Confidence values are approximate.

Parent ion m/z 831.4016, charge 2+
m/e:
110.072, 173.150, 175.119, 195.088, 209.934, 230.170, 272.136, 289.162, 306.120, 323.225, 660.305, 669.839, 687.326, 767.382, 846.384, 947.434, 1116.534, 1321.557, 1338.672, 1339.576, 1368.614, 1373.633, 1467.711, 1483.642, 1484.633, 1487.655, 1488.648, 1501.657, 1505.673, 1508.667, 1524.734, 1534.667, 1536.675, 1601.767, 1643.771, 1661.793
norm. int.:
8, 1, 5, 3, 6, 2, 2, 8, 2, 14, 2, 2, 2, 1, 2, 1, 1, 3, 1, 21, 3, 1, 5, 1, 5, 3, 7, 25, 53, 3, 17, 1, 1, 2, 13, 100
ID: [TMTpro]-HGESTWNQENR 0.90
Intensity explained: 40%
Bond coverage: 6 of 10
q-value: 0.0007
Protein: Phosphoglycerate mutase (PGAM2, A0A9F2MVB1)
Taxon: Python bivittatus
Order not shown by the fragments: H1-S4, Q8-E9
Matched peaks: parent = 1661.793 | y2 = 289.162 | immonium H = 110.072 | y1 = 175.119 | y6 = 846.384 | y5 = 660.305 | y2-17 = 272.136 | b9^2+ = 687.326 | b9 = 1373.633 | b7 = 1116.534 | y7 = 947.434

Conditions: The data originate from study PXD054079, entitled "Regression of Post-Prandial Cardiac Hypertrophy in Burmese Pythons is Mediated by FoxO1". This sample is of Python bivittatus origin. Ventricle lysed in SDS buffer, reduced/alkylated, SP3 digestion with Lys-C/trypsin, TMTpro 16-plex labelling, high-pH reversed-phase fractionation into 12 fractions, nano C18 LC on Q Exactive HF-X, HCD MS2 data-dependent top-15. The sample: material: heart ventricle tissue; mixed: pooled feeding timepoints (TMT multiplex). Digested with trypsin. Note that the instrument was Q Exactive HF-X. Peaks come from MaxQuant's processed lists, in which most multiply charged fragments are given as 1+.